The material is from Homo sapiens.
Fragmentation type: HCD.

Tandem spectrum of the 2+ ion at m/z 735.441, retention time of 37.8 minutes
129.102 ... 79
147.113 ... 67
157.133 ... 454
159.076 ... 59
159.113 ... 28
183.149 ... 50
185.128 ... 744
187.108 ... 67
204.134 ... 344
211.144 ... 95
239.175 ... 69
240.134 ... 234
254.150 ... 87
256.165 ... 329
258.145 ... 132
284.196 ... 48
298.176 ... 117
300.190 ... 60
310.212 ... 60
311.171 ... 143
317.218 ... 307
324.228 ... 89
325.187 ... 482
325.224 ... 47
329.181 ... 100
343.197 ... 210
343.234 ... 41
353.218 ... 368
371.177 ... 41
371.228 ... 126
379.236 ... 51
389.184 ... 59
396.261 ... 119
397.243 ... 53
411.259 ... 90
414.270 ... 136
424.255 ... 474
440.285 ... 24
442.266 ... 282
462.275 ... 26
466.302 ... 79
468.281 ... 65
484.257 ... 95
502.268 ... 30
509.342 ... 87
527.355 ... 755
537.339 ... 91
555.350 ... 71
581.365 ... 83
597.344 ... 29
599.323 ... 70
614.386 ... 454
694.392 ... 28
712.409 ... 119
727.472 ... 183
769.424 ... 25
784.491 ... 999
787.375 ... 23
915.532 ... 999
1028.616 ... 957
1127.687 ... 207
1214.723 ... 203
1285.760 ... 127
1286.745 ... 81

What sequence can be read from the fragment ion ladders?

Precursor m/z 735.441 at 2+ works out to 1468.867 Da neutral mass.

y series | from C-terminus | start H2O + H+ (19.018):
y1 147.113: +128.095 = K
y2 204.134: +57.021 = G
y3 317.218: +113.084 = L/I
y5 527.355: +210.137 = perhaps L/I + P (order unknown)
y6 614.386: +87.031 = S
y7 727.472: +113.086 = L/I
y8 784.491: +57.019 = G
y9 915.532: +131.041 = M
y10 1028.616: +113.084 = L/I
y11 1127.687: +99.071 = V
y12 1214.723: +87.036 = S
y13 1285.760: +71.037 = A
From the end of the y ladder to the whole peptide (MH+): 184.11 = perhaps A + L/I (order unknown)

Reading the b ions from the N-terminus, with a proton (1.007) as the start:
b2 185.128: +184.121 = perhaps A + L/I (order unknown)
b3 256.165: +71.037 = A
b4 343.197: +87.032 = S
b5 442.266: +99.069 = V
b6 555.350: +113.084 = L/I

Together the steps give (184.121 Da)ASVLMGLS(210.137 Da)LGK, with each open stretch written as its mass. Any L could be I.

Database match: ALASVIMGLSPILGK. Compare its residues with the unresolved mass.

AL weighs 184.121, for the gap of 184.121.
PI weighs 210.137, for the gap of 210.137.
Peptide mass: 1468.869 Da (calculated).

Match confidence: 0.98
Ions assigned:
| m/z | ion |
|---|---|
| 129.102 | y1-18 |
| 147.113 | y1 |
| 157.133 | a2 |
| 159.076 | internal AS |
| 183.149 | internal PI-28 |
| 185.128 | b2 |
| 187.108 | y2-17 |
| 204.134 | y2 |
| 211.144 | internal PI |
| 240.134 | internal ASV-18 |
| 256.165 | b3 |
| 258.145 | internal ASV |
| 284.196 | internal ILG |
| 298.176 | internal LSP |
| 300.190 | y3-17 |
| 317.218 | y3 |
| 324.228 | internal PIL |
| 325.187 | b4-18 |
| 343.197 | b4 |
| 371.228 | internal LASV |
| 389.184 | internal MGLS |
| 411.259 | internal LSPI |
| 414.270 | a5 |
| 424.255 | b5-18 |
| 442.266 | b5 |
| 527.355 | y5 |
| 537.339 | b6-18 |
| 555.350 | b6 |
| 614.386 | y6 |
| 727.472 | y7 |
| 784.491 | y8 |
| 915.532 | y9 |
| 1028.616 | y10 |
| 1127.687 | y11 |
| 1214.723 | y12 |
| 1285.760 | y13 |